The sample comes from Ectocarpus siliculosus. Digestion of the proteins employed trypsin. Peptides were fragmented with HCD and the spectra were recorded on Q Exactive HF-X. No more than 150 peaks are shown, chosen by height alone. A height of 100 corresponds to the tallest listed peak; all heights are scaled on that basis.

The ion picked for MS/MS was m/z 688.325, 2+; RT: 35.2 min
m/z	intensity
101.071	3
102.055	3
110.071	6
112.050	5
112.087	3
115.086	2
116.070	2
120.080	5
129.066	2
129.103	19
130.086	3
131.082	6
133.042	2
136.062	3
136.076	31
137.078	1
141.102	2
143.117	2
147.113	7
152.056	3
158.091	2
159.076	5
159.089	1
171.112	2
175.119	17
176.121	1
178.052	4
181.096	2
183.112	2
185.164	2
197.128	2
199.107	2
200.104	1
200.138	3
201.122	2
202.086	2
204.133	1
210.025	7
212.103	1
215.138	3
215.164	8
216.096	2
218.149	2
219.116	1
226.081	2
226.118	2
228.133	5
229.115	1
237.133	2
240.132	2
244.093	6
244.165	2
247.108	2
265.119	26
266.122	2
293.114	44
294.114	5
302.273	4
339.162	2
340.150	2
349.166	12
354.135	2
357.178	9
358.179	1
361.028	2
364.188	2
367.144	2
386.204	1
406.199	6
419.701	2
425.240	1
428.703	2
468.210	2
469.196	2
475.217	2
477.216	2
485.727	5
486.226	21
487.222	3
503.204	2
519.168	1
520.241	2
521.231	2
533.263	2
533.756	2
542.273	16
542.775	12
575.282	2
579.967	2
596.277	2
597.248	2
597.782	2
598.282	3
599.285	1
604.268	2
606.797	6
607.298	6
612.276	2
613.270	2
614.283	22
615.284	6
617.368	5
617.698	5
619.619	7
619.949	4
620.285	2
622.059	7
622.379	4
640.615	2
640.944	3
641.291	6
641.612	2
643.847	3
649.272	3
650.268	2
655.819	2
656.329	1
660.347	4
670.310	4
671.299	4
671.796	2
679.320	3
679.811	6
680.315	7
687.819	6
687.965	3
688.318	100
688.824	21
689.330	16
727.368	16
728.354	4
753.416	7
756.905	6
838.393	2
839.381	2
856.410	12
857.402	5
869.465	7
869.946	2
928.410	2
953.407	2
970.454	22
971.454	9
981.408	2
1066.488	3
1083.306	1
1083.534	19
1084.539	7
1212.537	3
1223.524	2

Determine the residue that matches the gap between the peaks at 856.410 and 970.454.
Spacing 114.044 -> asparagine (N), residue mass 114.043.

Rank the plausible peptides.
YELNEIQHC[+57.0215]R[+14.0157]
Chance of being right: 99%

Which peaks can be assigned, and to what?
{"101.071": "immonium Q", "102.055": "immonium E", "110.071": "immonium H", "133.042": "immonium C(cam)", "136.076": "immonium Y", "137.078": "immonium Y M+1", "200.138": "LN-CO internal", "216.096": "NE-CO internal", "226.081": "NE-H2O internal", "228.133": "LN internal", "244.093": "NE internal", "265.119": "a2", "266.122": "a2 M+1", "293.114": "b2", "294.114": "b2 M+1", "349.166": "y2", "357.178": "ELN internal", "358.179": "ELN internal M+1", "364.188": "y5²⁺", "406.199": "b3", "419.701": "y6-H2O²⁺", "469.196": "y3-NH3", "477.216": "y7-NH3²⁺", "485.727": "y7²⁺", "486.226": "y3", "520.241": "b4", "533.263": "y8-H2O²⁺", "533.756": "y8-NH3²⁺", "542.273": "y8²⁺", "542.775": "y8²⁺ M+1", "596.277": "y4-H2O", "598.282": "y9-NH3²⁺", "606.797": "y9²⁺", "607.298": "y9²⁺ M+1", "614.283": "y4", "615.284": "y4 M+1", "679.320": "parent-H2O²⁺", "679.811": "parent-NH3²⁺", "680.315": "parent-NH3²⁺ M+1", "727.368": "y5", "838.393": "y6-H2O", "839.381": "y6-NH3", "856.410": "y6", "970.454": "y7", "971.454": "y7 M+1", "1083.534": "y8", "1084.539": "y8 M+1"}